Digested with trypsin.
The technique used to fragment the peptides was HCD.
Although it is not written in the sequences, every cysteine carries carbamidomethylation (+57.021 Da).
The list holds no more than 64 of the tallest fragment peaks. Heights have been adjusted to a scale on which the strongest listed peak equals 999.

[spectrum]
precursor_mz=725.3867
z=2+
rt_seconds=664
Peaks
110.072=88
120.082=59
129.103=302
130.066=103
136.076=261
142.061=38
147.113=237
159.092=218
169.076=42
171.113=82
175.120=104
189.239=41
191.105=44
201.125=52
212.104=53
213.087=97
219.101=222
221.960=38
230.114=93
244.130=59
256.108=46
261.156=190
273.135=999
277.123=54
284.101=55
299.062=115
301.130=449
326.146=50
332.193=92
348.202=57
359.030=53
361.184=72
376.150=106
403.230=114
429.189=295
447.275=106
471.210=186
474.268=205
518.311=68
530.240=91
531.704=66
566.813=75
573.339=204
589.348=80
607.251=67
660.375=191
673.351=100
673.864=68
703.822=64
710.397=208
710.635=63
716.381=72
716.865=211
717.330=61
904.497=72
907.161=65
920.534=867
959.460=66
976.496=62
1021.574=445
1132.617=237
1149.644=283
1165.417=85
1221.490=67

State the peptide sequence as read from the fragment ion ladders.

The 2+ precursor at m/z 725.3867 corresponds to a neutral mass of 1448.759 Da.

y ladder from the C-terminus, baseline water + proton = 19.018:
y1 147.113: +128.095 = K
y2 261.156: +114.043 = N
y3 332.193: +71.037 = A
y4 403.230: +71.037 = A
y5 474.268: +71.038 = A
y6 573.339: +99.071 = V
y7 710.397: +137.058 = H
y9 920.534: +210.137 = perhaps L/I + P (order unknown)
y10 1021.574: +101.040 = T
y11 1149.644: +128.070 = Q
Delta mass, final y ion to intact peptide (MH+): 300.12 = perhaps H + Y, or N + W (order unknown)

b series read N-terminus first; origin at a proton (1.007):
b2 301.130: +300.123 = perhaps H + Y, or N + W (order unknown)
b3 429.189: +128.059 = Q
b4 530.240: +101.051 = T
b(n) 976.496: +446.256 = residues not identified by this step

So far the sequence reads <gap 300.123>QT<gap 210.137>HVAAANK, with masses in place of the unread parts.

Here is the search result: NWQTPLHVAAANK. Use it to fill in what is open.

NW weighs 300.122, for the gap of 300.123.
PL weighs 210.137, for the gap of 210.137.
Peptide mass: 1448.752 Da (calculated).

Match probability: 99%
Peaks accounted for: 147.113 [y1], 261.156 [y2], 332.193 [y3], 403.230 [y4], 474.268 [y5], 573.339 [y6], 710.397 [y7], 920.534 [y9], 1021.574 [y10], 1149.644 [y11], 301.130 [b2], 429.189 [b3], 530.240 [b4], 976.496 [b8], 129.103 [y1-18], 244.130 [y2-17], 1132.617 [y11-17], 566.813 [y11-17^2], 284.101 [b2-17], 273.135 [a2], 716.381 [prec-18^2], 716.865 [prec-17^2], 171.113 [internal VA], 212.104 [internal QT-18], 230.114 [internal QT], 348.202 [internal PLH], 447.275 [internal PLHV], 518.311 [internal PLHVA], 589.348 [internal PLHVAA], 110.072 [imm H], 159.092 [imm W]